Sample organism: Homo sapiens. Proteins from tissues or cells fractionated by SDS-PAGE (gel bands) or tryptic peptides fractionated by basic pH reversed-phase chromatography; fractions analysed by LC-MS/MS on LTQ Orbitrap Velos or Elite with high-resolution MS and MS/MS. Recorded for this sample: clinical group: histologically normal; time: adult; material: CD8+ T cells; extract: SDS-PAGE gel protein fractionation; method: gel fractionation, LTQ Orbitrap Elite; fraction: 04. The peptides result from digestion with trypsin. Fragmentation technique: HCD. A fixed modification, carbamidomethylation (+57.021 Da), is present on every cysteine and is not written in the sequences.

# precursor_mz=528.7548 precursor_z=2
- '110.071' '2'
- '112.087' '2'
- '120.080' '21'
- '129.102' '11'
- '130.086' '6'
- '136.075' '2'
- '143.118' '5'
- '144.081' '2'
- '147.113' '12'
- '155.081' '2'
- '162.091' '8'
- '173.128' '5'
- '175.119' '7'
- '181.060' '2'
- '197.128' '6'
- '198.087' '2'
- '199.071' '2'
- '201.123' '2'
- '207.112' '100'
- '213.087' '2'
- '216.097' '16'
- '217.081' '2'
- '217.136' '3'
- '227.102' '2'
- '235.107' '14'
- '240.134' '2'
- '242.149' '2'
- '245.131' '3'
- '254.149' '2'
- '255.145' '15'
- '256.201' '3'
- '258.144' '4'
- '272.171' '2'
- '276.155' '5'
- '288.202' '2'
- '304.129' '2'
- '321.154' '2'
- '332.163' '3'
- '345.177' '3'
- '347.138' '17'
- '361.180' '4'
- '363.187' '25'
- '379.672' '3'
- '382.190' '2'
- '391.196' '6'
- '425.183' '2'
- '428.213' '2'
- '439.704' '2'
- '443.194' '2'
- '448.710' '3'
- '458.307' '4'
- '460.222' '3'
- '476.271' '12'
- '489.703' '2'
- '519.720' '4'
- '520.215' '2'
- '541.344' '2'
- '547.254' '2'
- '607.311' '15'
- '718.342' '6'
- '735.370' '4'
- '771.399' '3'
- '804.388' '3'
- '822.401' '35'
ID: SFSQMISEK
ID confidence: firm
Modifications: none
Elemental formula: C45H73N11O16S
Calculated monoisotopic mass: 1055.4957 Da
Error: -0.7 ppm
Backbone bonds with an ion: 7 of 8
Observed mass: 1055.495 Da
Fragment ions:
| m/z | ion |
|---|---|
| 207.112 | a2 |
| 822.401 | y7 |
| 363.187 | y3 |
| 120.080 | imm. F |
| 347.138 | int(SQM) |
| 216.097 | int(SQ) |
| 607.311 | y5 |
| 235.107 | b2 |
| 476.271 | y4 |
| 147.113 | y1 |
| 129.102 | y1-H2O |
| 130.086 | y1-NH3 |
| 718.342 | y6-NH3 |
| 173.128 | int(IS-CO) |
| 276.155 | y2 |
| 258.144 | y2-H2O |
| 735.370 | y6 |
| 460.222 | int(SQMI) |
| 245.131 | int(MI) |
| 345.177 | y3-H2O |
| 217.136 | int(MI-CO) |
| 804.388 | y7-H2O |
| 332.163 | int(MIS) |
| 201.123 | int(IS) |
| 217.081 | int(SE) |
| 198.087 | int(SQ-H2O) |
| 199.071 | int(SE-H2O) |
| 304.129 | b3-H2O |